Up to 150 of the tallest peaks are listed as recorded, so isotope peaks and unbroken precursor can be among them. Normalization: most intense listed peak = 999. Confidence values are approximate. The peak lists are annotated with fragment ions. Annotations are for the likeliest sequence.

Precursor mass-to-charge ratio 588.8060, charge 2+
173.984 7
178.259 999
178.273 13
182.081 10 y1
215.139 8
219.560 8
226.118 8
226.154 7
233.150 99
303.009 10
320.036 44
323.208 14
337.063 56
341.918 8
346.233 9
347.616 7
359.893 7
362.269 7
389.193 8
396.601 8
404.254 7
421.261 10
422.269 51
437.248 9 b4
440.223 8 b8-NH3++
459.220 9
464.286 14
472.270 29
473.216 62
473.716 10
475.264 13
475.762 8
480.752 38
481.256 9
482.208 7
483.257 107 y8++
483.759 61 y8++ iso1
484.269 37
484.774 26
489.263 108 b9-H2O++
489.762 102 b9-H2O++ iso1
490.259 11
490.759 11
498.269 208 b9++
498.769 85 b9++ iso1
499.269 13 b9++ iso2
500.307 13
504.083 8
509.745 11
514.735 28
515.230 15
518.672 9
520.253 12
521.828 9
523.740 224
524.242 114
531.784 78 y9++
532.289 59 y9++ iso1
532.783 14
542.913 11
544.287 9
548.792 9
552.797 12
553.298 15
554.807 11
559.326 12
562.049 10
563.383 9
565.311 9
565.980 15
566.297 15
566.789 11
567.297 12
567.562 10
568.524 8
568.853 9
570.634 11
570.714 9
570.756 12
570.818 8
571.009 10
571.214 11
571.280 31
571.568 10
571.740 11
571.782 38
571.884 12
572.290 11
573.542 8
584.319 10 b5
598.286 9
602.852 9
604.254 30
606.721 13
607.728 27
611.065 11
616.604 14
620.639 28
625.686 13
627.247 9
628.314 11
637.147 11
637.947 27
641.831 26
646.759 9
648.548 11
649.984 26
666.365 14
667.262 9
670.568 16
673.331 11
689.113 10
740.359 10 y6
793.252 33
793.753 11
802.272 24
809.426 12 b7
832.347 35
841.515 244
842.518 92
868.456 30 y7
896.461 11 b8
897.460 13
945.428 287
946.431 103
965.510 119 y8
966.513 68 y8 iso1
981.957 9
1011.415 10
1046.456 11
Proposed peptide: NPPKFPQSVY (99%)
Chemical formula: C56H81N13O15 | Theoretical neutral mass: 1175.5975 Da | Precursor mass error: -0.1 ppm | Cleavages seen: 8 of 9 | Protein's organism: Homo sapiens | Order taken from the database: P6-Q7

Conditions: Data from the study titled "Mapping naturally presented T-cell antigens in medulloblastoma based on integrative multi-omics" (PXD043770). Sample species: Homo sapiens. Experimental condition: material: brain tumor tissue; clinical group: medulloblastoma; extract: HLA class I immunoprecipitation (W6/32). There was no protease digestion in this experiment. Tandem mass spectra were obtained on Orbitrap Fusion Lumos by means of CID fragmentation.